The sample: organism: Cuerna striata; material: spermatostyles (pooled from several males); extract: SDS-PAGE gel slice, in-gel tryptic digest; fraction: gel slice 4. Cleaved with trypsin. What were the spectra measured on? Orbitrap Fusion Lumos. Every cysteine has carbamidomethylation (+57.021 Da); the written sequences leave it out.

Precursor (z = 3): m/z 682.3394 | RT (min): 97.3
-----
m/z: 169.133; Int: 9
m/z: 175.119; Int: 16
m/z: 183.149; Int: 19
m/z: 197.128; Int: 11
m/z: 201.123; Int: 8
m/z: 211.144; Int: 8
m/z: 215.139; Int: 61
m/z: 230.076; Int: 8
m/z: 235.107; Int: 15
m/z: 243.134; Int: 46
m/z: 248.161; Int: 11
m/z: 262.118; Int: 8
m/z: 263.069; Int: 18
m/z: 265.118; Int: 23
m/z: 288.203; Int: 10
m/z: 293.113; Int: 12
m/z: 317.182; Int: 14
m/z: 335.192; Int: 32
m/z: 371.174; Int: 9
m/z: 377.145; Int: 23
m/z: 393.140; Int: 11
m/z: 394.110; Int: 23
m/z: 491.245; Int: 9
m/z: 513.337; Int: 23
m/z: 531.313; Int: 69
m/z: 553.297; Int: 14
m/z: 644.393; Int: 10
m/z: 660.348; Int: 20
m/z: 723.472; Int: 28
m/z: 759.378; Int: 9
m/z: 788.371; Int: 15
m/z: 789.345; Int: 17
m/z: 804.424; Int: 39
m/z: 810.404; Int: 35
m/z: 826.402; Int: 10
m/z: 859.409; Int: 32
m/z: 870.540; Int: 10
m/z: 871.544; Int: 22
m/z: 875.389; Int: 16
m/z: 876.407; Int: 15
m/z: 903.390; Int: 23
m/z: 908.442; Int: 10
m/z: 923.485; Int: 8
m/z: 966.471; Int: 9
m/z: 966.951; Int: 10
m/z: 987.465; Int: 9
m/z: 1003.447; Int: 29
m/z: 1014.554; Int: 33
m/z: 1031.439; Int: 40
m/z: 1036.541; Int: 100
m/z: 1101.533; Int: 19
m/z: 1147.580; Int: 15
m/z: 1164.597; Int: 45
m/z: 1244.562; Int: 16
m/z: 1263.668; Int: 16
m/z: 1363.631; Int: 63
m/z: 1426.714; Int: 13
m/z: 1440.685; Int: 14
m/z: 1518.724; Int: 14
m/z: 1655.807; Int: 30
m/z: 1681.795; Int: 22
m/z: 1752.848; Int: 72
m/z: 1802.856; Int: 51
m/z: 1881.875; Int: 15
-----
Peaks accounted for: no assignments
Proposed peptides: unidentified
Observed mass: 2043.996 Da